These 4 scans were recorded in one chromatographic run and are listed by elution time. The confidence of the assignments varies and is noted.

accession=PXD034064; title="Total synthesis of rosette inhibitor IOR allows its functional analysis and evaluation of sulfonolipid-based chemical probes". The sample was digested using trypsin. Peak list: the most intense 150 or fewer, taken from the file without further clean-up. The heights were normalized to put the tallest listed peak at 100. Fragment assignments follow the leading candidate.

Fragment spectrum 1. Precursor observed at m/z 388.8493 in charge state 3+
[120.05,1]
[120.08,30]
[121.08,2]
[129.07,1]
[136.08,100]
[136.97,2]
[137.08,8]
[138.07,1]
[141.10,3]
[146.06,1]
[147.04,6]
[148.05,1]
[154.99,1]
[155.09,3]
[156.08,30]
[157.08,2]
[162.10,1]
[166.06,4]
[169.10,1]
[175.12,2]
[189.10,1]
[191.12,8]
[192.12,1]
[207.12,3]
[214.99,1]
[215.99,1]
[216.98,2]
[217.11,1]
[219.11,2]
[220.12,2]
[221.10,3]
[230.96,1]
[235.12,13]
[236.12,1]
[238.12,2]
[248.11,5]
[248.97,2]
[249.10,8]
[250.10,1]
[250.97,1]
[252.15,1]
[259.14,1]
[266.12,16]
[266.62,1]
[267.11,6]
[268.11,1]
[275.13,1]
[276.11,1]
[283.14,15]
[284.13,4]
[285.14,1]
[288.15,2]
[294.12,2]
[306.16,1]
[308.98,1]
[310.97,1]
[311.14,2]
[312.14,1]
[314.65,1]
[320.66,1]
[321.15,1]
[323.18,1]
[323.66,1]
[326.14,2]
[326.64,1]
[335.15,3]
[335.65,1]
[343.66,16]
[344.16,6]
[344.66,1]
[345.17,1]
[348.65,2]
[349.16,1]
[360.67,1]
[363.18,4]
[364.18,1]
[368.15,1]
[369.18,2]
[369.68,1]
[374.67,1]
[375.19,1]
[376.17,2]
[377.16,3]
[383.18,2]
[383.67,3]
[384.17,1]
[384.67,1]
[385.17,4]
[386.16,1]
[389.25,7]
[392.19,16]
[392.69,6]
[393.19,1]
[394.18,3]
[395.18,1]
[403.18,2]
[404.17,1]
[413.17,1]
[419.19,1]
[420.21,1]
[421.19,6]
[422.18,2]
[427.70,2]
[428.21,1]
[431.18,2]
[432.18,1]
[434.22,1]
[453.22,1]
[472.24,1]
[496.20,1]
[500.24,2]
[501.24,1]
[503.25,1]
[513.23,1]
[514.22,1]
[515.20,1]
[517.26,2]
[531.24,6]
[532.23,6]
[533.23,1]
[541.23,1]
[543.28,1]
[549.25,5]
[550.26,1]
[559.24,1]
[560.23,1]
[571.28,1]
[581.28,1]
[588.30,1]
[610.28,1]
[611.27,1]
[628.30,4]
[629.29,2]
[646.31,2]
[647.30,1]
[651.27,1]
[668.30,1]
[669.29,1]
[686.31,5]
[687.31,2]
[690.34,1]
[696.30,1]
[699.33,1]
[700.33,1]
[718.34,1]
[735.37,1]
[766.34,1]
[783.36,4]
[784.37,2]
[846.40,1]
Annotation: none made
ID: no confident match
Measured neutral mass: 1163.526 Da

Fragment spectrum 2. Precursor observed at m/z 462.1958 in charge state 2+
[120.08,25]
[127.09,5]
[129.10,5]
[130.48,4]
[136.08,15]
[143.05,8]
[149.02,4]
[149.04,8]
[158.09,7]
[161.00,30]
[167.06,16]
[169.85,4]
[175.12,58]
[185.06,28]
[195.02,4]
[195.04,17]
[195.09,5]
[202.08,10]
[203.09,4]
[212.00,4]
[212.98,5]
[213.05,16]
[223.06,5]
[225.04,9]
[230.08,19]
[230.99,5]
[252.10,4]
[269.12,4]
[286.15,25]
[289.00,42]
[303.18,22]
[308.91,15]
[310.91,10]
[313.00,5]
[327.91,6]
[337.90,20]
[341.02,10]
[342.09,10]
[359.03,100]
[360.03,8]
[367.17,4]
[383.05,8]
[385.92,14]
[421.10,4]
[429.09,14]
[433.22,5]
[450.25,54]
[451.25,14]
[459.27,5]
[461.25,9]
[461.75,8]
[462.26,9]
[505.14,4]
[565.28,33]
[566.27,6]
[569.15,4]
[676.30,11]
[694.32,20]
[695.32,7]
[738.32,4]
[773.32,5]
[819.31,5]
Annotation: 175.12 = y1, 303.18 = y2, 450.25 = y3, 565.28 = y4, 694.32 = y5, 230.08 = b2, 158.09 = y1-NH3, 286.15 = y2-NH3, 433.22 = y3-NH3, 676.30 = y5-H2O, 213.05 = b2-NH3, 342.09 = b3-NH3, 202.08 = a2, 120.08 = Imm-F, 451.25 = y3+i, 695.32 = y5+i
ID: DNEDFQR
Confidence in the match: 95%
Modifications: none
Calculated monoisotopic mass: 922.3781 Da
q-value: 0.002
Measured neutral mass: 922.377 Da

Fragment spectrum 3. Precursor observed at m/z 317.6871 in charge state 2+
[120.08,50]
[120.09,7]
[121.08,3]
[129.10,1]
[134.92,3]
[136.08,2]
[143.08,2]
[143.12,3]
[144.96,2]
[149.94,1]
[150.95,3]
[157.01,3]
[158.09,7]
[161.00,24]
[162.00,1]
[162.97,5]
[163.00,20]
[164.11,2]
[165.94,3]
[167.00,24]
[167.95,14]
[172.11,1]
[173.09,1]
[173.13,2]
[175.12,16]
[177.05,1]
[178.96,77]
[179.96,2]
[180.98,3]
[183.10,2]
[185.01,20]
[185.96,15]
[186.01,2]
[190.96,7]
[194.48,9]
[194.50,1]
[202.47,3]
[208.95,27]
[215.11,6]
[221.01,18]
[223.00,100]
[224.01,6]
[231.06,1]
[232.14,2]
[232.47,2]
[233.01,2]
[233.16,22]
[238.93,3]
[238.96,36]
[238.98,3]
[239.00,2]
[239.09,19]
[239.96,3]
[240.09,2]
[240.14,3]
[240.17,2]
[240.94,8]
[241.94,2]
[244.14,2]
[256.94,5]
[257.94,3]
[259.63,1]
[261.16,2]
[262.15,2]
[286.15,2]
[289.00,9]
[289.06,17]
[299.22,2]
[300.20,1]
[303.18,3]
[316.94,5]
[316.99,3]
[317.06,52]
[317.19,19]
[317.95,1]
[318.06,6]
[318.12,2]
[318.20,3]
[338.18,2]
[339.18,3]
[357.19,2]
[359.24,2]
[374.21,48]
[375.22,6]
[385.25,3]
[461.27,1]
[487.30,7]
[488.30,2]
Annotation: none made
ID: unidentified
Measured neutral mass: 633.360 Da

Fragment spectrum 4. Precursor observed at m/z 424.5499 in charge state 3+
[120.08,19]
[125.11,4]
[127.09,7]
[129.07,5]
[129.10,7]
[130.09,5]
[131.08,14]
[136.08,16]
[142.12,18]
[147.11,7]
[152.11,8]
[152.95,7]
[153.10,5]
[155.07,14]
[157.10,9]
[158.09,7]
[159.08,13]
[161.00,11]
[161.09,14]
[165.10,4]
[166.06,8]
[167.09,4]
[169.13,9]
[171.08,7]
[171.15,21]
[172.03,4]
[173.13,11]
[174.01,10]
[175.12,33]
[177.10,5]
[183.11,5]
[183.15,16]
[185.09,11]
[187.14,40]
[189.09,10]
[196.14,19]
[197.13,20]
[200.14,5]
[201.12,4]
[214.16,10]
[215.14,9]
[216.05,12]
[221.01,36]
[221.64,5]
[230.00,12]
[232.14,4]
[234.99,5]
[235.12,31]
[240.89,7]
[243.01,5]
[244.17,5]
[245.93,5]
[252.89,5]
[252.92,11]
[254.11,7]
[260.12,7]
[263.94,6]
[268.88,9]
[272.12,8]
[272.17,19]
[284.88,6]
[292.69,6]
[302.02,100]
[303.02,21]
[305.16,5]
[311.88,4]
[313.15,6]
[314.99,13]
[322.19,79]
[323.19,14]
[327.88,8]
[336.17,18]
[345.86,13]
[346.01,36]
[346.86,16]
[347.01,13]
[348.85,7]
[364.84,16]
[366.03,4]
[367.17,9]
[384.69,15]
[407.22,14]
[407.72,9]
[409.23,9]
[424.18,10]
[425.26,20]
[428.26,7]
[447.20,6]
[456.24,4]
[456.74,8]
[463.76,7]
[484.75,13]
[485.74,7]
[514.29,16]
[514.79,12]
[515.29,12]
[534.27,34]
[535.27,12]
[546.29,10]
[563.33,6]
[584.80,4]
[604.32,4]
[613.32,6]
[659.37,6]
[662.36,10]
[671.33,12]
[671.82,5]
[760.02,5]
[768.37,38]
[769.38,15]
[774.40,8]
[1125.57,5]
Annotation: 175.12 = y1, 322.19 = y2, 534.27 = y4, 671.33 = y5, 336.17 = y5^2, 768.37 = y6, 384.69 = y6^2, 215.14 = b2, 158.09 = y1-NH3, 305.16 = y2-NH3, 197.13 = b2-H2O, 187.14 = a2, 447.20 = int(PHPD), 120.08 = Imm-F, 323.19 = y2+i, 535.27 = y4+i, 769.38 = y6+i
ID: LTSTTPHPDFR
Confidence in the match: 85%
Modifications: none
Calculated monoisotopic mass: 1270.6306 Da
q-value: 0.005
Measured neutral mass: 1270.628 Da